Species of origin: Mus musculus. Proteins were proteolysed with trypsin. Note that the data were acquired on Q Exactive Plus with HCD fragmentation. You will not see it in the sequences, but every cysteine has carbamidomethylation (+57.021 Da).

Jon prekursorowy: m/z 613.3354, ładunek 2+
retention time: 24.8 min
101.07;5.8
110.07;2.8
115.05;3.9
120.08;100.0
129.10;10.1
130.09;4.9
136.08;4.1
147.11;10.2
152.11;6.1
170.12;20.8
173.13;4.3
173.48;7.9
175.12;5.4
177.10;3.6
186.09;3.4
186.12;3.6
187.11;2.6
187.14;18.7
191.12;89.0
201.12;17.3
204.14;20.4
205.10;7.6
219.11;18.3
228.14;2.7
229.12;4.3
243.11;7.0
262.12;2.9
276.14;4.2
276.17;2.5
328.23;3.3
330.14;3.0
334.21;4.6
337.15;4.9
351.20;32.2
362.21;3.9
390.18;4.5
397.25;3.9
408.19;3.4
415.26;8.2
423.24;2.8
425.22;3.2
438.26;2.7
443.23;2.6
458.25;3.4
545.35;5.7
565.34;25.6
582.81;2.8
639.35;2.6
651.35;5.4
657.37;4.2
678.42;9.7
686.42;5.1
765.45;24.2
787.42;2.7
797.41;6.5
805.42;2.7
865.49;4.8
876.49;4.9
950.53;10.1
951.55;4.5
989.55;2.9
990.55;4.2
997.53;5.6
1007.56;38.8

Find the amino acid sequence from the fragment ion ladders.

The precursor, m/z 613.3354 with charge state 2+, has neutral mass 1224.656 Da.

y series | from C-terminus | start H2O + H+ (19.018):
y1 147.11: +128.09 = K
y2 204.14: +57.03 = G
y3 351.20: +147.06 = F
y 565.34: +214.14 = possibly L/I + T (order not shown)
y 678.42: +113.08 = L/I
y 765.45: +87.03 = S
y 950.53: +185.08 = possibly A + N, or G + Q (order not shown)
y 1007.56: +57.03 = G
MH+ exceeds the last y ion by 218.10, corresponding to possibly A + F (order not shown)

b series from the N-terminal end, starting value H+ (1.007):
b2 219.11: +218.10 = possibly A + F (order not shown)
b3 276.14: +57.03 = G

Putting the steps together: [gap 218.10]G[gap 185.08]SL[gap 214.14]FGK. This is not a full sequence. Each L may be isoleucine.

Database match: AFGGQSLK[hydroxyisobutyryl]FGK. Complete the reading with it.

- AF: calculated 218.106, observed 218.10
- GQ: calculated 185.080, observed 185.08
- K[hydroxyisobutyryl]: calculated 214.132, observed 214.14
Calculated mass 1224.650 Da; observed 1224.656 Da.

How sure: probable, 90%
Peak labels: 120.08: immonium F | 191.12: a2 | 1007.56: y9 | 351.20: y3 | 565.34: y4 | 765.45: y6 | 204.14: y2 | 219.11: b2 | 201.12: int(SL) | 147.11: y1 | 129.10: y1-H2O | 950.53: y8 | 678.42: y5 | 415.26: int(SLK[hydroxyisobutyryl]) | 205.10: int(FG) | 243.11: int(GGQ) | 101.07: immonium Q | 130.09: y1-NH3 | 876.49: y7-NH3 | 334.21: int(K[hydroxyisobutyryl]F-CO) | 390.18: int(FGGQ) | 173.13: int(SL-CO) | 276.14: b3 | 397.25: int(SLK[hydroxyisobutyryl]-H2O) | 115.05: int(GG) | 362.21: int(K[hydroxyisobutyryl]F) | 186.12: y2-H2O | 177.10: int(FG-CO) | 186.09: int(GQ) | 328.23: int(LK[hydroxyisobutyryl]) | 330.14: int(GGQS) | 262.12: int(FGG) | 989.55: y9-H2O | 438.26: y7-H2O++ | 187.11: y2-NH3